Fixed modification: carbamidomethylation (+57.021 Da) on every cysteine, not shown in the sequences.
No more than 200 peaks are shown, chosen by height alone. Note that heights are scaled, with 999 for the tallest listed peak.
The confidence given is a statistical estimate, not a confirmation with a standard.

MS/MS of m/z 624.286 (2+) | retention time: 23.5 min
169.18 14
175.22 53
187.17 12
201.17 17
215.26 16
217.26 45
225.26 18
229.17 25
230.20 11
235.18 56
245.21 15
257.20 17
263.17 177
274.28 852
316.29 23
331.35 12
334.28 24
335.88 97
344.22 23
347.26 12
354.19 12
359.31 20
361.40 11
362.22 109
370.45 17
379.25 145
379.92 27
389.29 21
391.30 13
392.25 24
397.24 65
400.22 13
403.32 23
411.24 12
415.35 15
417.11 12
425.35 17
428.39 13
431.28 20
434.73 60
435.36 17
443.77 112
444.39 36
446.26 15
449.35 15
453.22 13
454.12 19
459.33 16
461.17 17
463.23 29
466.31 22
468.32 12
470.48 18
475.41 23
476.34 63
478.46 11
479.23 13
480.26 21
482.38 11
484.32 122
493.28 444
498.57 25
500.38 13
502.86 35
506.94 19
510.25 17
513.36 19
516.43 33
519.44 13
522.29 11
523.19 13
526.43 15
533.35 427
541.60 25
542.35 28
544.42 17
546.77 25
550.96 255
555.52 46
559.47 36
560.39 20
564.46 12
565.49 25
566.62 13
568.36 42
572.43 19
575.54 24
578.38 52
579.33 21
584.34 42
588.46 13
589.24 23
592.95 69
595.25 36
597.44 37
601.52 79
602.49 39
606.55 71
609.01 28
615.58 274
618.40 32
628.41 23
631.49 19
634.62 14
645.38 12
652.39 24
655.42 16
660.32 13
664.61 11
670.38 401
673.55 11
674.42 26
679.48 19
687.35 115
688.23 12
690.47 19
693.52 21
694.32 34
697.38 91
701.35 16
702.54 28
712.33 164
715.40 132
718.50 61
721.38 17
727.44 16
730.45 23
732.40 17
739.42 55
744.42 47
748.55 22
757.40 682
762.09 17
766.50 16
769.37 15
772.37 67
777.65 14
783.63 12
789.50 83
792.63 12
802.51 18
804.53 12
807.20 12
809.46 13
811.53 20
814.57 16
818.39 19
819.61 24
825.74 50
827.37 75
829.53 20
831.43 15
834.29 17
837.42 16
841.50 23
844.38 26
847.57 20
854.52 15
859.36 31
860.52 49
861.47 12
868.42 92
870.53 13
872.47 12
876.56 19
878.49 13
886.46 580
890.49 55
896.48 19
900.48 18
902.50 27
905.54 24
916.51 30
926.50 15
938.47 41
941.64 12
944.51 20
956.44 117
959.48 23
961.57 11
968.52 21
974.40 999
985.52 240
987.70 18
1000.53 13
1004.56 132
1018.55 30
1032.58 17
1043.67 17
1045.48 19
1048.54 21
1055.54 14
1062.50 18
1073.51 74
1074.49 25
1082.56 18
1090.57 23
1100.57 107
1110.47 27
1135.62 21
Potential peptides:
* FDVESHGSDVR (confidence 99%)
Backbone bonds with an ion: 10 of 10 | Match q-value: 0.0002 | Precursor neutral mass: 1246.557 Da
Labelled peaks: 175.22 = y1, 274.28 = y2, 389.29 = y3, 476.34 = y4, 533.35 = y5, 670.38 = y6, 335.88 = y6(2+), 757.40 = y7, 379.25 = y7(2+), 886.46 = y8, 443.77 = y8(2+), 985.52 = y9, 493.28 = y9(2+), 1100.57 = y10, 550.96 = y10(2+), 263.17 = b2, 362.22 = b3, 578.38 = b5, 715.40 = b6, 772.37 = b7, 859.36 = b8, 974.40 = b9, 1073.51 = b10, 652.39 = y6-18, 739.42 = y7-18, 868.42 = y8-18, 968.52 = y9-17, 484.32 = y9-18(2+), 344.22 = b3-18, 697.38 = b6-18, 841.50 = b8-18, 956.44 = b9-18, 235.18 = a2, 334.28 = a3, 463.23 = a4, 687.35 = a6, 744.42 = a7, 615.58 = p-18(2+), 579.33 = b5 iso1, 1074.49 = b10 iso1

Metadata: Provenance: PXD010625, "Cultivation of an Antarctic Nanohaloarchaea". Experimental condition: run type: fraction series; organism: Candidatus Nanohaloarchaeum antarcticus with Halorubrum lacusprofundi (enrichment co-culture); material: cells (whole cell protein extract); extract: SDS-PAGE gel slice, in-gel trypsin digest; fraction: gel slice below 52 kDa. Enzymatic digestion was performed using trypsin. Analysis was carried out on Orbitrap Fusion Lumos. Fragment masses are of low resolution, good to about 0.5 m/z.